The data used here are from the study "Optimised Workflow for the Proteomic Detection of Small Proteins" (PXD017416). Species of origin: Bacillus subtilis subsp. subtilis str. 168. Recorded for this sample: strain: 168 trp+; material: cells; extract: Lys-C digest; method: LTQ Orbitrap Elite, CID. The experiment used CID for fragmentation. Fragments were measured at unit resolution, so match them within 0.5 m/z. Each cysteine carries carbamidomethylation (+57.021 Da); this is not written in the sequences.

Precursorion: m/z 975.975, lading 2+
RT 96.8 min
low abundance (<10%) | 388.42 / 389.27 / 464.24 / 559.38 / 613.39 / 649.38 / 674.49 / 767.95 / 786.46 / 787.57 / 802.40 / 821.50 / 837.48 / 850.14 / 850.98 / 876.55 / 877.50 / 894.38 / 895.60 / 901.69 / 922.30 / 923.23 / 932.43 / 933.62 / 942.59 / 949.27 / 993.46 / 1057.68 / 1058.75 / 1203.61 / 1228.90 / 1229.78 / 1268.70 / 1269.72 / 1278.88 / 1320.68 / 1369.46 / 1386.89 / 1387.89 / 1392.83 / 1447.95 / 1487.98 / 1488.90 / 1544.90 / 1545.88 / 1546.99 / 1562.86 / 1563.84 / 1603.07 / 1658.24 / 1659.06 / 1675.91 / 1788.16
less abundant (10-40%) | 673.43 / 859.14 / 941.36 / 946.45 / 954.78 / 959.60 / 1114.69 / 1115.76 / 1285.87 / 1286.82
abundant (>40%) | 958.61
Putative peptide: SFNDTTGNGVGDLNGIIEK 0.99
Mods: none
Monoisotopic mass: 1949.9330 Da
Backbone bonds with an ion: 15 of 18
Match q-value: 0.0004
Organism: Bacillus subtilis
Precursor neutral mass: 1949.935 Da
Residues the ladder does not order: S1-F2, G15-I16, E18-K19
Peak identities:
m/z 389.27: y3
m/z 464.24: b4
m/z 559.38: y5
m/z 649.38: b6-NH3
m/z 673.43: y6
m/z 674.49: y6 isotope
m/z 786.46: y7
m/z 787.57: y7 isotope
m/z 837.48: b8
m/z 859.14: y17²⁺
m/z 876.55: b9-H2O
m/z 894.38: b9
m/z 901.69: y8
m/z 958.61: y9
m/z 959.60: y9 isotope
m/z 993.46: b10
m/z 1057.68: y10
m/z 1114.69: y11
m/z 1115.76: y11 isotope
m/z 1228.90: y12
m/z 1268.70: y13-NH3
m/z 1269.72: y13-NH3 isotope
m/z 1285.87: y13
m/z 1286.82: y13 isotope
m/z 1386.89: y14
m/z 1387.89: y14 isotope
m/z 1392.83: b14
m/z 1487.98: y15
m/z 1488.90: y15 isotope
m/z 1544.90: b16-H2O
m/z 1545.88: b16-NH3
m/z 1546.99: b16-NH3 isotope
m/z 1562.86: b16
m/z 1563.84: b16 isotope
m/z 1603.07: y16
m/z 1675.91: b17